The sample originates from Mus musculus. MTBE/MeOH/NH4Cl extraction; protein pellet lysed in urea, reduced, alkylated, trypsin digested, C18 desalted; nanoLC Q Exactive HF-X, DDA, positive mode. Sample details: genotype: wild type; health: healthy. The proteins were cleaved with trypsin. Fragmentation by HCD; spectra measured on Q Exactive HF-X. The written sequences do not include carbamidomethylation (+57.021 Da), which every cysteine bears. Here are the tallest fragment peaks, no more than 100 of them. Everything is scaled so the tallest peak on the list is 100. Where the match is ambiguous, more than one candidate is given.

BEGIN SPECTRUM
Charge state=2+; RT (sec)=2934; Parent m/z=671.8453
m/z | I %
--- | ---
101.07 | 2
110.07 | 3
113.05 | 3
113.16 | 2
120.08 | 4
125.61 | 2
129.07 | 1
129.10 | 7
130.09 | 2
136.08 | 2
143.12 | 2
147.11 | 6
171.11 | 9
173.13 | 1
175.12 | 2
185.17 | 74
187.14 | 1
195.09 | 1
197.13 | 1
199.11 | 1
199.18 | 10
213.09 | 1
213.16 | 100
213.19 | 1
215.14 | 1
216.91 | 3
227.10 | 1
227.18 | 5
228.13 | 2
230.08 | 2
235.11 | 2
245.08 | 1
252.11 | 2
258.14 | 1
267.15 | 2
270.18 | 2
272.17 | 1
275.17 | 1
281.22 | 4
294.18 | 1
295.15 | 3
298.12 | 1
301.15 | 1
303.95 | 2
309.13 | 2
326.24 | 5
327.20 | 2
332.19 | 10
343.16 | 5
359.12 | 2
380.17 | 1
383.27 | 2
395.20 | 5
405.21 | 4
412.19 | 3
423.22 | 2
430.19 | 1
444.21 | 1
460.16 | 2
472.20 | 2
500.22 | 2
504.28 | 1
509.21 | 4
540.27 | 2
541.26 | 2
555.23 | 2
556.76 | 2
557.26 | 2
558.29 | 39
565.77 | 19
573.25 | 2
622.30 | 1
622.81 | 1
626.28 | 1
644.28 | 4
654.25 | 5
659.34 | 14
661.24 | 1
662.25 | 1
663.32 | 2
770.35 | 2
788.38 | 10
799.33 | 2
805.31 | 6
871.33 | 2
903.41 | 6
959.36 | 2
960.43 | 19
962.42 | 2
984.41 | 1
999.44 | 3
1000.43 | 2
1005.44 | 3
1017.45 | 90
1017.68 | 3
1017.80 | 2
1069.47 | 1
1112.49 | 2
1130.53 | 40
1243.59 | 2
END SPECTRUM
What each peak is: 213.16 = b2, 1017.45 = y10, 185.17 = a2, 1130.53 = y11, 558.29 = y5, 960.43 = y9, 565.77 = y11++, 659.34 = y6, 788.38 = y7, 199.18 = internal LI-CO, 332.19 = y3, 171.11 = internal IG, 129.10 = y1-H2O, 903.41 = y8, 147.11 = y1, 343.16 = internal IGGD, 326.24 = b3, 227.18 = internal LI, 999.44 = y10-H2O, 412.19 = internal PEGQ, 556.76 = y11-H2O++, 383.27 = b4, 130.09 = y1-NH3, 228.13 = internal IGG, 1000.43 = y10-NH3, 143.12 = internal IG-CO, 540.27 = y5-H2O, 557.26 = y11-NH3++, 101.07 = imm(Q), 472.20 = y9-NH3++, 230.08 = internal GGD, 541.26 = y5-NH3, 359.12 = internal GGDE, 500.22 = y10-H2O++, 258.14 = y2-NH3, 275.17 = y2, 227.10 = internal PE, 444.21 = y4-NH3, 199.11 = internal TP, 245.08 = internal DE
Assignment: VLIGGDETPEGQK
Chance of being right: 99%
Modifications: none; Formula: C57H95N15O22; Share of listed intensity explained: 80%; Bond coverage: 10 of 12; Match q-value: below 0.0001; Source protein: UDP-glucose 6-dehydrogenase (Ugdh, O70475); Organism: Mus musculus; Observed mass: 1341.676 Da